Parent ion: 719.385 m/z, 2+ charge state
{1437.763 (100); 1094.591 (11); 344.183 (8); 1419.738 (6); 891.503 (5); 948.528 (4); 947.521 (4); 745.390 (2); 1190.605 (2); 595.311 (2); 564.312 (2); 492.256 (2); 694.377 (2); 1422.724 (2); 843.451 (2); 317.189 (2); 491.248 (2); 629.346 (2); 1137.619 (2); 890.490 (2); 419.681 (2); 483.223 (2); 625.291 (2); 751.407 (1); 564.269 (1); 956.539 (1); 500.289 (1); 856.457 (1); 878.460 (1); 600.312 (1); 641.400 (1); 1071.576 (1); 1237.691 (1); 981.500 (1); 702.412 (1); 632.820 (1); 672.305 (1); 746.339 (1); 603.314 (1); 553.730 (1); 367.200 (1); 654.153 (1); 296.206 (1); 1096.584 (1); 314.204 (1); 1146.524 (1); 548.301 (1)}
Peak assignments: {"b2": 344.183, "y3": 367.200, "b3": 491.248, "y5": 595.311, "y11-H2O++": 603.314, "y6": 694.377, "b7": 843.451, "y8": 890.490, "y9": 947.521, "y9 isotope": 948.528, "b8": 956.539, "b9": 1071.576, "y10": 1094.591, "parent": 1437.763}
Rank 1: K(hib)EFGPVVIDYGK
Probability: 90%
Not ruled out: -
Modifications: hydroxyisobutyrylation on K1 | Calculated monoisotopic mass: 1436.7551 Da | Share of listed intensity explained: 71% | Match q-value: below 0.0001 | Protein: Cytoplasmic dynein 1 heavy chain 1 (Dync1h1, Q9JHU4) | Position in protein: 1098-1109 | Species: Mus musculus | Measured neutral mass: 1436.755 Da

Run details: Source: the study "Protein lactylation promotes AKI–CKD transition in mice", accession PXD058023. This sample is of Mus musculus origin. Recorded for this sample: material: kidney. The proteins had been digested by trypsin. MS instrument: timsTOF Pro. Where isotope peaks gave a fragment's charge, it was converted to its singly charged m/z.